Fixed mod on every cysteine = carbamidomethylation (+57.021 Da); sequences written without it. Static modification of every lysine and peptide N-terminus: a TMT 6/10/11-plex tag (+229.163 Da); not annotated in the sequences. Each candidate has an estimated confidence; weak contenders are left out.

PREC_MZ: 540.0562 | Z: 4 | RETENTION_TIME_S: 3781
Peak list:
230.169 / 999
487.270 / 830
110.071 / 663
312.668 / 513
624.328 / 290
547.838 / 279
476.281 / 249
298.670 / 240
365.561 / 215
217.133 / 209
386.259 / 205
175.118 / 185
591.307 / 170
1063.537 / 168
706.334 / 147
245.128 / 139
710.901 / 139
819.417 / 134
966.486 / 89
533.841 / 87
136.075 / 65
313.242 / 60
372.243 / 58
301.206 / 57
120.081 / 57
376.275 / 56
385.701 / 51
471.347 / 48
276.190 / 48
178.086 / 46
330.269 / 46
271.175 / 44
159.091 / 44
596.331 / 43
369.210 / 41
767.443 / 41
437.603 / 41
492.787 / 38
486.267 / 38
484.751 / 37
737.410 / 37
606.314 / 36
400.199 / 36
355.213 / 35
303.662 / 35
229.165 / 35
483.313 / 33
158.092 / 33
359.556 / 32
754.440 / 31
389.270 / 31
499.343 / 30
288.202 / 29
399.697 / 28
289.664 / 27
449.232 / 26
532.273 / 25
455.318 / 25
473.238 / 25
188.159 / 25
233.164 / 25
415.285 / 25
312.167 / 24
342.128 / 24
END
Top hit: AADHLKPFLDDSTLR
Estimated probability: 0.99
Calculated monoisotopic mass: 2156.1995 Da | Share of listed intensity explained: 79% | Bonds covered: 13 of 14 | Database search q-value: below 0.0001 | From protein: U4/U6 small nuclear ribonucleoprotein Prp3 (Prpf3, Q922U1) | Protein's organism: Mus musculus | Neutral mass: 2156.196 Da | Residues the ladder does not order: S12-T13
Peak assignments: 175.118 y1; 288.202 y2; 476.281 y4; 591.307 y5; 706.334 y6; 819.417 y7; 966.486 y8; 1063.537 y9; 532.273 y9^2+; 710.901 y10^2+; 767.443 y11^2+; 301.206 b1; 372.243 b2; 487.270 b3; 624.328 b4; 312.668 b4^2+; 737.410 b5; 369.210 b5^2+; 547.838 b6^2+; 365.561 b6^3+; 158.092 y1-NH3; 271.175 y2-NH3; 606.314 b4-H2O; 303.662 b4-H2O^2+; 596.331 a4; 217.133 int. PF-CO; 245.128 int. PF; 455.318 int. KP; 471.347 int. LK; 473.238 int. PFLD; 110.071 imm(H); 120.081 imm(F); 230.169 tag ion

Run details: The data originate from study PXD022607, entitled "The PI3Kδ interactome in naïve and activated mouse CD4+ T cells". The sample comes from Mus musculus. Recorded for this sample: material: CD4+ T cell blasts; extract: streptavidin affinity purification; mixed: p110δ-AviTag vs control pull-down, unstimulated vs TCR-stimulated. Proteolysis: trypsin. Acquisition: HCD on Q Exactive Plus.